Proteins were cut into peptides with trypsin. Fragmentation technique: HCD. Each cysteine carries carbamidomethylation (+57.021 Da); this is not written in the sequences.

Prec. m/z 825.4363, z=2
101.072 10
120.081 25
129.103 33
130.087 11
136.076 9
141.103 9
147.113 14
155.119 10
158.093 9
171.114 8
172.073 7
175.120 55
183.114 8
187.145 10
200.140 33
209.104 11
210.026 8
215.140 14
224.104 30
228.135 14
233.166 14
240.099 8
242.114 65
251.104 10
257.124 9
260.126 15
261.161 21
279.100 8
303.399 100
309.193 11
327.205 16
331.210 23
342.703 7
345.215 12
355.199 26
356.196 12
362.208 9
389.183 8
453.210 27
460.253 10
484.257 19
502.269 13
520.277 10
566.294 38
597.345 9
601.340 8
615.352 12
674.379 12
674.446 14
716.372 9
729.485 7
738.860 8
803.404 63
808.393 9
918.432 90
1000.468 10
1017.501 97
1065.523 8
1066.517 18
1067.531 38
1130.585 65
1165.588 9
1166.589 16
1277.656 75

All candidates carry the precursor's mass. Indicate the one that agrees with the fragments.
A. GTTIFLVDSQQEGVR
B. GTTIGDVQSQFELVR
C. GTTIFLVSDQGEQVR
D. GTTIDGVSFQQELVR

GTTIFLVDSQQEGVR, option A. Series b and y, matched ions: 11 for A, 3 for B, 8 for C and 4 for D.

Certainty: near certain, 99%
Marked peaks: y(1) at 175.120, y(3) at 331.210, y(4) at 460.253, y(6) at 716.372, y(7) at 803.404, y(8) at 918.432, y(9) at 1017.501, y(10) at 1130.585, y(11) at 1277.656, b(3) at 260.126, b(5) at 520.277, y(1)-NH3 at 158.093, y(9)-NH3 at 1000.468, b(3)-H2O at 242.114, b(4)-H2O at 355.199, b(5)-H2O at 502.269, b(6)-H2O at 615.352, internal TI-CO at 187.145, internal TI at 215.140, internal IF-CO at 233.166, internal QQ at 257.124, internal IF at 261.161, internal TIF at 362.208, imm(Q) at 101.072, imm(F) at 120.081